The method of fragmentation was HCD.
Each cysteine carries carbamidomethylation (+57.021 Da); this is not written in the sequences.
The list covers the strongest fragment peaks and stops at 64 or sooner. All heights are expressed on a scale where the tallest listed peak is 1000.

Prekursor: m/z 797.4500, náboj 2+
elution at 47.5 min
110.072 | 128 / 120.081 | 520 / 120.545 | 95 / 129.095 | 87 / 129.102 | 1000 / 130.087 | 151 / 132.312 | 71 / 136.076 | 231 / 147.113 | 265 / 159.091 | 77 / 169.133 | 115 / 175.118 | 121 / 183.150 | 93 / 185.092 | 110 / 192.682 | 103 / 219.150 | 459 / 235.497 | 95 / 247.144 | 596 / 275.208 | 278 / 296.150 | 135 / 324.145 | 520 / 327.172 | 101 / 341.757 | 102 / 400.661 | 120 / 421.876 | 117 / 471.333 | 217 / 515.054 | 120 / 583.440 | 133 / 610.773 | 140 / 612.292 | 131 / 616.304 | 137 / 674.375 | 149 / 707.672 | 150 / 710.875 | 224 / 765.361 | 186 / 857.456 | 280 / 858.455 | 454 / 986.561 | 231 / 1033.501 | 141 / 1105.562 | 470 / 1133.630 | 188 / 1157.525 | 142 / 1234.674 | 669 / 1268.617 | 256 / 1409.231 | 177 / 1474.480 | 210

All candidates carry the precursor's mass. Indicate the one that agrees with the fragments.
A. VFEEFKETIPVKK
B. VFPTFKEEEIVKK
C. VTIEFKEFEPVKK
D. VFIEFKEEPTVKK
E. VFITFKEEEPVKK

It's E: VFITFKEEEPVKK. Matched b and y ions: 5 for A, 4 for B, 3 for C, 5 for D and 9 for E.

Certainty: 0.99
Matched peaks:
| m/z | ion |
|---|---|
| 120.081 | Imm-F |
| 129.102 | y1-H2O+ |
| 130.087 | y1-NH3+ |
| 147.113 | y1+ |
| 219.150 | a2+ |
| 247.144 | b2+ |
| 275.208 | y2+ |
| 471.333 | y4+ |
| 674.375 | y11++ |
| 858.455 | y7+ |
| 986.561 | y8+ |
| 1105.562 | b9-H2O+ |
| 1133.630 | y9+ |
| 1234.674 | y10+ |